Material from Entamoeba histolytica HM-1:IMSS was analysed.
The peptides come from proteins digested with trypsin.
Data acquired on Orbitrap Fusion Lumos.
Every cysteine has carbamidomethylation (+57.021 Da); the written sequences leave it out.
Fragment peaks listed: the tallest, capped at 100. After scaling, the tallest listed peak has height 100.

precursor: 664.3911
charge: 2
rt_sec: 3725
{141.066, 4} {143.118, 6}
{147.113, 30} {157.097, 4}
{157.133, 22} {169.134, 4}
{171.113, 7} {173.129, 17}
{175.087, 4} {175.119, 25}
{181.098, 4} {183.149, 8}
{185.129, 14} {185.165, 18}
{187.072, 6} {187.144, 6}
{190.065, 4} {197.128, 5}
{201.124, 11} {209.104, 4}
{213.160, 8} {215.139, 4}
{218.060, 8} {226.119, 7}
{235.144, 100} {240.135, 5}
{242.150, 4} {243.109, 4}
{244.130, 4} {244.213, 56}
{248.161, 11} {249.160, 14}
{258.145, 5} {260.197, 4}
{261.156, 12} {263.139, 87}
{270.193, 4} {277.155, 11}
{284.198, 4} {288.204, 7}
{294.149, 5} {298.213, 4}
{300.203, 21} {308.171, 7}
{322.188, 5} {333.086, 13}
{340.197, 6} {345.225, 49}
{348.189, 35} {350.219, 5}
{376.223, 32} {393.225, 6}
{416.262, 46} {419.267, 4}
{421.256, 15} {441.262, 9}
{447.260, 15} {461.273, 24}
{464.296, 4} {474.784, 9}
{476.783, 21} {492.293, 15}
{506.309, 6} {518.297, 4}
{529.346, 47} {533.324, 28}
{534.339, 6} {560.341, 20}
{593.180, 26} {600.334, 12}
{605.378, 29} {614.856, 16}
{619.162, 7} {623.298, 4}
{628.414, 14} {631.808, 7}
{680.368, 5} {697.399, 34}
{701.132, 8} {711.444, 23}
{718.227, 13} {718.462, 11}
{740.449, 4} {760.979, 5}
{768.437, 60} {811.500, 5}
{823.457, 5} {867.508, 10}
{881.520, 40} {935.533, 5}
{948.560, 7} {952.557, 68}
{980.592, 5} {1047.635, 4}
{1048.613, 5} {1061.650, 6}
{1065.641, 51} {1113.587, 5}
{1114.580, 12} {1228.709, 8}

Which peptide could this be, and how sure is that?
#1 VYLALAHVISNK, 0.99

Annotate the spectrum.
- y1, 147.113
- y2, 261.156
- y3, 348.189
- y4, 461.273
- y6, 697.399
- y8, 881.520
- y8^2, 441.262
- y9, 952.557
- y9^2, 476.783
- y10, 1065.641
- y10^2, 533.324
- y11, 1228.709
- y11^2, 614.856
- b2, 263.139
- b3, 376.223
- b4, 447.260
- b5, 560.341
- b7, 768.437
- b8, 867.508
- b9, 980.592
- y2-NH3, 244.130
- y6-NH3, 680.368
- y6-H2O^2, 340.197
- y9-NH3, 935.533
- y10-H2O, 1047.635
- y10-NH3, 1048.613
- a2, 235.144
- a4, 419.267
- a7, 740.449
- internal-LA-CO, 157.133
- internal-IS-CO, 173.129
- internal-LA, 185.129
- internal-VI-CO, 185.165
- internal-IS, 201.124
- internal-AH, 209.104
- internal-VI, 213.160
- internal-YL-CO, 249.160
- internal-YL, 277.155
- internal-LAL, 298.213
- internal-AHV, 308.171
- internal-LAH, 322.188
- internal-HVI, 350.219
- internal-ALAH, 393.225
- internal-LAHV, 421.256

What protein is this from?
Cortexillin, putative (EHI_104560, B1N341), residues 171 to 182.